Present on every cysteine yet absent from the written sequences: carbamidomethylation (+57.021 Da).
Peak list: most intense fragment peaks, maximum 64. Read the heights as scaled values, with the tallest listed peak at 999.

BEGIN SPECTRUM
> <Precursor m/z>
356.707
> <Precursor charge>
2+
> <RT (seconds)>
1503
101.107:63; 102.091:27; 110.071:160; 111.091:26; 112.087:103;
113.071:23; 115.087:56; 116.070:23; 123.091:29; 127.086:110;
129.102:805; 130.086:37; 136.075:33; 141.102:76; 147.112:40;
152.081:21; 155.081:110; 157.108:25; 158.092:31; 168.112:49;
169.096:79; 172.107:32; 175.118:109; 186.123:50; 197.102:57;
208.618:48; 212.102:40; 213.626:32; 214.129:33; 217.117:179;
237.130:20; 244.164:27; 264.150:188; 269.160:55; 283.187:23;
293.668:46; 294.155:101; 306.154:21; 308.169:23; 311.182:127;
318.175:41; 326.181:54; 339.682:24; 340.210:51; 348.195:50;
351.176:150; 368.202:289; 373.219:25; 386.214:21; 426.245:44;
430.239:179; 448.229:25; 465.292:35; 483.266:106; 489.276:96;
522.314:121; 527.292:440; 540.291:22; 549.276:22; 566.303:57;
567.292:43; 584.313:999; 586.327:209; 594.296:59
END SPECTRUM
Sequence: KGPGRPT
P(correct): 99%
Mods: none; Matched intensity: 47%; Bond coverage: 5 of 6; Protein match: High mobility group protein B2 (HMGB2, P26583); Protein positions: 173-179; Precursor neutral mass: 711.399 Da; Peptide ends: one end was not made by the enzyme
Annotation: 217.117: y2, 373.219: y3, 430.239: y4, 527.292: y5, 264.150: y5^2, 584.313: y6, 186.123: b2, 566.303: y6-18, 567.292: y6-17, 168.112: b2-18, 169.096: b2-17, 101.107: a1, 348.195: p-17^2, 212.102: internal GPG, 311.182: internal PGR, 368.202: internal GPGR, 112.087: immonium R-17

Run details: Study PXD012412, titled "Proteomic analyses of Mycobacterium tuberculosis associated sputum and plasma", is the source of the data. The study's record names Mycobacterium tuberculosis and Homo sapiens. Experimental condition: extract: FASP tryptic digest. For digestion, trypsin was used. Measured on Q Exactive (HCD).